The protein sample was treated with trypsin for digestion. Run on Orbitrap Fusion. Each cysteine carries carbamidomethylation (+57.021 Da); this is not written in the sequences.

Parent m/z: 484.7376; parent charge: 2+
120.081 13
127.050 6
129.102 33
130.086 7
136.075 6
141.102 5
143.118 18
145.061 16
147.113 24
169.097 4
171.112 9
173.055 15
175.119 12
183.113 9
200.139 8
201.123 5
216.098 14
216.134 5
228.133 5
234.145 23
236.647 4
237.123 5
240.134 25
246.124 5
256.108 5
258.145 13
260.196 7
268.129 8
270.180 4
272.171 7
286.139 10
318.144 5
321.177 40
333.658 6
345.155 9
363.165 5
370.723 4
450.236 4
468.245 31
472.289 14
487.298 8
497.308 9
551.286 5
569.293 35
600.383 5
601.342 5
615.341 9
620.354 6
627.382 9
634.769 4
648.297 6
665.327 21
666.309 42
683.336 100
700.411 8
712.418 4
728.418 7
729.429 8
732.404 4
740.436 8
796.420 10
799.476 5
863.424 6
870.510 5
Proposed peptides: {"DGLNTFSSK": "confident"}
Mods: none; Chemical formula: C41H65N11O16; Precursor mass error: -0.4 ppm; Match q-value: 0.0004; Order not shown by the fragments: D1-G2
Ion assignments: 120.081 F immonium; 129.102 y1-H2O; 130.086 y1-NH3; 145.061 a2; 147.113 y1; 173.055 b2; 200.139 internal-LN-CO; 216.098 internal-NT; 216.134 y2-H2O; 228.133 internal-LN; 234.145 y2; 258.145 a3; 268.129 b3-H2O; 286.139 b3; 321.177 y3; 333.658 y6-NH3++; 345.155 internal-NTF-H2O; 363.165 internal-NTF; 450.236 y4-H2O; 468.245 y4; 551.286 y5-H2O; 569.293 y5; 648.297 b6; 665.327 y6-H2O; 666.309 y6-NH3; 683.336 y6; 796.420 y7
Likely co-fragmented peptide: VAVVNQIAR [z=2] - 171.112 b2; 175.119 y1; 270.180 b3; 487.298 y4; 601.342 y5; 700.411 y6; 799.476 y7; 870.510 y8